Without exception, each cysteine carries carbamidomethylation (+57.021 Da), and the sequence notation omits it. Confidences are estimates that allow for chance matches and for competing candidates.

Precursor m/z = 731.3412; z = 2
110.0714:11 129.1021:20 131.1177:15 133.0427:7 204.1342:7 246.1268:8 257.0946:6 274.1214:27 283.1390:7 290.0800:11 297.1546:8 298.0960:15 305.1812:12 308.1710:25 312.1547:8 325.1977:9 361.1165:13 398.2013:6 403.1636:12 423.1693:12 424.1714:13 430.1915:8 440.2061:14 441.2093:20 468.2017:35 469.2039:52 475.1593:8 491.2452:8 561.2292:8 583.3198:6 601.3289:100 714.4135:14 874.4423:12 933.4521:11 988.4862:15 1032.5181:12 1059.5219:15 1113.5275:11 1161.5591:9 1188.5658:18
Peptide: ICEANCIPAQTGK (90%)
Modifications: only the fixed ones | Precursor error: -5.0 ppm | Intensity explained: 49% | Backbone bonds with an ion: 8 of 12 | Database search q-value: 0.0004 | Source protein: Mucin-5AC-like (LOC116293413, A0A6P8HLS4) | Location: 451-463 | Precursor neutral mass: 1460.668 Da | Termini: one end was not made by the enzyme
Fragment matches:
110.0714 11 ?
129.1021 20 y1-H2O
131.1177 15 ?
133.0427 7 C(cam) immonium
204.1342 7 y2
246.1268 8 a2
257.0946 6 ?
274.1214 27 b2
283.1390 7 ?
290.0800 11 ?
297.1546 8 PAQ internal
298.0960 15 ?
305.1812 12 y3
308.1710 25 ?
312.1547 8 ?
325.1977 9 ?
361.1165 13 CEA internal
398.2013 6 PAQT internal
403.1636 12 b3
423.1693 12 ?
424.1714 13 ?
430.1915 8 ?
440.2061 14 ?
441.2093 20 ?
468.2017 35 ?
469.2039 52 ?
475.1593 8 CEAN internal
491.2452 8 ?
561.2292 8 ?
583.3198 6 y6-H2O
601.3289 100 y6
714.4135 14 y7
874.4423 12 y8
933.4521 11 ?
988.4862 15 y9
1032.5181 12 ?
1059.5219 15 y10
1113.5275 11 ?
1161.5591 9 ?
1188.5658 18 y11

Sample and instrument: Origin (species): Actinia fragacea. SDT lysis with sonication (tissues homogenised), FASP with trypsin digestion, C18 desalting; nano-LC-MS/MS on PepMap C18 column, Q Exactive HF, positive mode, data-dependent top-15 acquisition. Recorded for this sample: extract: SDT buffer protein extract, trypsin digest. The digest was prepared with trypsin. The spectra were recorded on Q Exactive HF.